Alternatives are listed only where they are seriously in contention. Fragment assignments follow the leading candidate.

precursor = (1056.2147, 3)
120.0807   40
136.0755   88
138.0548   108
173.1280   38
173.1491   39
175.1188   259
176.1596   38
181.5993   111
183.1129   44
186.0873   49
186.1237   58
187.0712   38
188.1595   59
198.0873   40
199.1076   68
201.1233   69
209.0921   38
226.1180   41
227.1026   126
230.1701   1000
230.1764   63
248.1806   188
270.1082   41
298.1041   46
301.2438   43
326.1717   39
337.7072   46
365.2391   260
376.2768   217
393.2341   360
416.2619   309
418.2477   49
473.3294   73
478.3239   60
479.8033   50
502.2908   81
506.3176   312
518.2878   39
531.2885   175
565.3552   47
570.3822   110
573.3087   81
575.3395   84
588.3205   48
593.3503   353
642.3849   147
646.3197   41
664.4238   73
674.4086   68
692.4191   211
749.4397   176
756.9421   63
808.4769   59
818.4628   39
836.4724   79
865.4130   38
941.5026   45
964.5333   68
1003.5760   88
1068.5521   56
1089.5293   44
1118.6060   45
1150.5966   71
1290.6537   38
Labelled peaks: y1 +R at 175.1188, y3 +LQ at 416.2619, y4 +D at 531.2885, y5 +D at 646.3197, y6 +K[TMT6plex] at 1003.5760, y6++ at 502.2908, y7 +D at 1118.6060, y9 +GD at 1290.6537, b1 +[TMT6plex]-Y at 393.2341, b2 +I at 506.3176, b3 +S at 593.3503, b4 +V at 692.4191, b5 +G at 749.4397, b6 +S at 836.4724, b7 +Q at 964.5333, b9 +AD at 1150.5966, b3-H2O at 575.3395, b4-H2O at 674.4086, b6-H2O at 818.4628, a1 at 365.2391, a2 at 478.3239, a3 at 565.3552, a4 at 664.4238, a6 at 808.4769, int(IS-CO) at 173.1280, int(IS-H2O) at 183.1129, int(AN) at 186.0873, int(AD) at 187.0712, int(IS) at 201.1233, int(DDK[TMT6plex]) at 588.3205, Y immonium at 136.0755, intact tag at 230.1701
Suggested sequence: [TMT6plex]-YISVGSQADANVIDLTGDDK[TMT6plex]DDLQR (firm)
Formula: C129[13C]8H222N34[15N]2O49
Mass error: +0.9 ppm
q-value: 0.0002
Species: Rattus norvegicus

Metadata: Material from Rattus norvegicus was analysed. Sample details: material: whole brain. Protein cleavage by trypsin. The measurements used Orbitrap Fusion as the mass spectrometer and HCD for fragmentation.